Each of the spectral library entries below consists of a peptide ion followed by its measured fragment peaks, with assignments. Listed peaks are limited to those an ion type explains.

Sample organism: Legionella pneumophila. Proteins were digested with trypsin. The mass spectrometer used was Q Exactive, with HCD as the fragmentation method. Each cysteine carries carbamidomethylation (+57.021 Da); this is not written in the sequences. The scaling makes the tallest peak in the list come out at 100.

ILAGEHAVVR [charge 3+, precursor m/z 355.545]
101.0714,12.78[int AG-CO]  102.0555,17.48[immonium E]  110.0717,63.46[immonium H]  129.0660,12.76[int AG]  157.1336,29.18[int LA-CO]
175.1190,53.53[y1]  185.1285,18.78[int LA]  199.1806,93.41[a2]  227.1754,19.71[b2]  274.1874,18.62[y2]
291.1795,67.66[y5^2]  373.2557,36.01[y3]  384.2115,45.51[y7^2]  395.1673,19.81[int AGEH]  419.7300,84.97[y8^2]
444.2930,100.00[y4]  476.2723,22.20[y9^2]  581.3521,60.78[y5]  767.4163,44.38[y7]  838.4537,15.78[y8]
Est. probability: 99%

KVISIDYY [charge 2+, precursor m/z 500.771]
136.0758,100.00[immonium Y]  182.0813,43.82[y1]  316.1500,6.63[int SID]  341.2548,6.84[b3]  345.1447,7.82[y2]
429.2344,5.03[int ISID]  541.3710,4.62[b5]  656.3981,20.87[b6]  819.4606,5.06[b7]
Est. probability: 98%